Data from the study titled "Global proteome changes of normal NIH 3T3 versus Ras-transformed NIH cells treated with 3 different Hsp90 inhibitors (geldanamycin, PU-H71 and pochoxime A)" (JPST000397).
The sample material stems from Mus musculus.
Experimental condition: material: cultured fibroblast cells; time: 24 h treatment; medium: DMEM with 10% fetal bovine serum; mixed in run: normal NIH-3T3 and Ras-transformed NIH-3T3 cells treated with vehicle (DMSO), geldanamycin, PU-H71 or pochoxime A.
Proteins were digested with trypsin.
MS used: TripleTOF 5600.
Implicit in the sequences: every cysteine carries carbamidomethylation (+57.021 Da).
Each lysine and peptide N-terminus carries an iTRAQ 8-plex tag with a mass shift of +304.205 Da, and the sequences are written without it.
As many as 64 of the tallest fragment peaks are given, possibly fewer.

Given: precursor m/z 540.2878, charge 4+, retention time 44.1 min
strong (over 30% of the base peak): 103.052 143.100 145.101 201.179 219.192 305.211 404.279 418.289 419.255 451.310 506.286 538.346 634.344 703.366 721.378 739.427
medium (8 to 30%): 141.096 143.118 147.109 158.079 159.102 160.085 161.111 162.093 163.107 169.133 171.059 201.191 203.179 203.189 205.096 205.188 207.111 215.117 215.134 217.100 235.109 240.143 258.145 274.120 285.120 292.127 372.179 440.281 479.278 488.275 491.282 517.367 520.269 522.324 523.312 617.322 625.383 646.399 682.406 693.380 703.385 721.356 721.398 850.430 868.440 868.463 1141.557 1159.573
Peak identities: y1 +K 451.310, y2 +S 538.346, y3 +S 625.383, y4 +G 682.406, y5 +G 739.427, b1 +N 419.255, b2 +S 506.286, b3 +Q 634.344, b4 +S 721.378, b5 +F 868.440, b8 +FSG 1159.573, y7-H2O 2+ 491.282, b2-H2O 488.275, b3-NH3 617.322, b4-H2O 703.366, b5-H2O 850.430, b8-H2O 1141.557, a4 693.380, internal SGL 258.145, internal FSG-H2O 274.120, internal FSG 292.127, whole tag 305.211
Candidate peptides:
* NSQSFFSGLFGGSSK (secure, 99%)
PTMs: only the fixed ones | Molecular formula: C83[13C]14H148N24[15N]2O29 | Precursor error: -4.4 ppm | Intensity explained: 46% | Backbone bonds with an ion: 11 of 14 | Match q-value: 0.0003 | Protein: Alpha-soluble NSF attachment protein (Napa, Q9DB05) | Location: 23-37 | Observed mass: 2157.122 Da | Stretches of unproven order: F6-G8, L9-F10